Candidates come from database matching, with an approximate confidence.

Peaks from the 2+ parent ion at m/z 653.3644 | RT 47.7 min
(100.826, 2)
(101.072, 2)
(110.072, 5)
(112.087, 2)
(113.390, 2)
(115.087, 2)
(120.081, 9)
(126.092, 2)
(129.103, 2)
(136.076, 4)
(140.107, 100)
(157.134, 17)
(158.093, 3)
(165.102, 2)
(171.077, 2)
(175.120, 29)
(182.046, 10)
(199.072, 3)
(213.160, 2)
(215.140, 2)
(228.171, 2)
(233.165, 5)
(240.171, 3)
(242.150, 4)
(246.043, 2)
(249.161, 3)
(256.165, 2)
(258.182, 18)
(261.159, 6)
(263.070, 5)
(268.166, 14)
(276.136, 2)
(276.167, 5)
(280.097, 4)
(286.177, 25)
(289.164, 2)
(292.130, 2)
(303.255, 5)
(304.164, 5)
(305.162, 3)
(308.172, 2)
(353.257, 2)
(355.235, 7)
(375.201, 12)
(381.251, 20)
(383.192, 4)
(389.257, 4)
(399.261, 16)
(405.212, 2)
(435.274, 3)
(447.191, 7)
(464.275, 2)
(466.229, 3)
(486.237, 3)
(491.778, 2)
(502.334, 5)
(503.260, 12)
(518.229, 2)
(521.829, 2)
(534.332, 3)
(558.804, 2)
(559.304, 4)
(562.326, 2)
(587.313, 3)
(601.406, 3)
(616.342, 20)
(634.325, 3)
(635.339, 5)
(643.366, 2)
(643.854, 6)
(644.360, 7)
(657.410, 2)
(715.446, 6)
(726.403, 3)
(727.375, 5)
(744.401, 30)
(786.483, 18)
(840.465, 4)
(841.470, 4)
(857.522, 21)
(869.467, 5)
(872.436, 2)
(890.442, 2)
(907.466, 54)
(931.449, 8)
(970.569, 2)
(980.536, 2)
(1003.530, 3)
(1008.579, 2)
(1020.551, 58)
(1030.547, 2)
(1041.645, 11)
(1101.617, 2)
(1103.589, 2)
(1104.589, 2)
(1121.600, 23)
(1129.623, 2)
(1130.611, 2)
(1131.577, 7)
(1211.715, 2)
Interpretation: K(+56.03)TLYQLQAER (90%)
Elemental formula: C58H96N16O18
Theoretical neutral mass: 1304.7089 Da
Mass error: +4.1 ppm
Matched intensity: 52%
Bonds covered: 9 of 9
Protein's organism: Homo sapiens
Residues whose order the peaks leave open: none
Annotation:
  175.120 y1
  304.164 y2
  375.201 y3
  503.260 y4
  616.342 y5
  744.401 y6
  907.466 y7
  1020.551 y8
  1121.600 y9
  286.177 b2
  399.261 b3
  562.326 b4
  158.093 y1-NH3
  486.237 y4-NH3
  727.375 y6-NH3
  890.442 y7-NH3
  1003.530 y8-NH3
  1103.589 y9-H2O
  268.166 b2-H2O
  381.251 b3-H2O
  157.134 a1
  258.182 a2
  534.332 a4
  644.360 parent-H2O++
  215.140 int(TL)
  242.150 int(QL)
  292.130 int(YQ)
  405.212 int(LYQ)
  101.072 immonium Q
  112.087 immonium R-NH3
  136.076 immonium Y
  1104.589 y9-H2O M+1

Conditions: Sampled organism(s): Homo sapiens. The study asks how pediatric glioma histone H3.3 mutations (K27M, G34R, G34V) affect histone modifications alongside aberrant DNA repair. U2OS cells expressing SNAP-tagged wild-type or mutant H3.3 were extracted, and histone bands were profiled for post-translational modifications by label-free LC-MS/MS, with solvent blanks included. Recorded for this sample: strain: U2OS; material: cells (histone gel bands from total extract). The peptides come from proteins digested with trypsin. Spectra from Q Exactive HF, fragmentation method HCD.